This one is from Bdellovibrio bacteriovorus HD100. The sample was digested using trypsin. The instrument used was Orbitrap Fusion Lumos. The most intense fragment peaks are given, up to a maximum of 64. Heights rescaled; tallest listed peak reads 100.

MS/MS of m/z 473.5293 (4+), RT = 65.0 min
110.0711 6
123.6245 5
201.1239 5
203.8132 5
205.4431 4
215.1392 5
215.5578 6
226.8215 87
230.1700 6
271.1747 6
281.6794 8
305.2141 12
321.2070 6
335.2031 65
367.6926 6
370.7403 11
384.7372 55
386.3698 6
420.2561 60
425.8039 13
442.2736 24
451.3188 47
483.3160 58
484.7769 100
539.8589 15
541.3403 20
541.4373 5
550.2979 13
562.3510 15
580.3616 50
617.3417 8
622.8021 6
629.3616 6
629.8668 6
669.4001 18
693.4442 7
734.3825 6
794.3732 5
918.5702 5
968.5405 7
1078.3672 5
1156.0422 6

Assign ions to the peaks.
451.3188	y1
580.3616	y2
693.4442	y3
442.2736	b1
541.3403	b2
271.1747	b2²⁺
669.4001	b3
335.2031	b3²⁺
384.7372	b4²⁺
420.2561	b5²⁺
968.5405	b6
484.7769	b6²⁺
550.2979	b7²⁺
562.3510	y2-H2O
281.6794	y2-H2O²⁺
110.0711	immonium H
305.2141	whole tag

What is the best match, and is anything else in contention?
(+304.21)-HVQVAEMVIEK(+304.21)
Conf.: 99%
Runners-up: none close

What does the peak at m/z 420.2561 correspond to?
The signal at m/z 420.2561 is annotated b5²⁺: the first 5 residues (HVQVA), charge 2+.

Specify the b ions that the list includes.
b1, b2, b3, b4, b5, b6 and b7.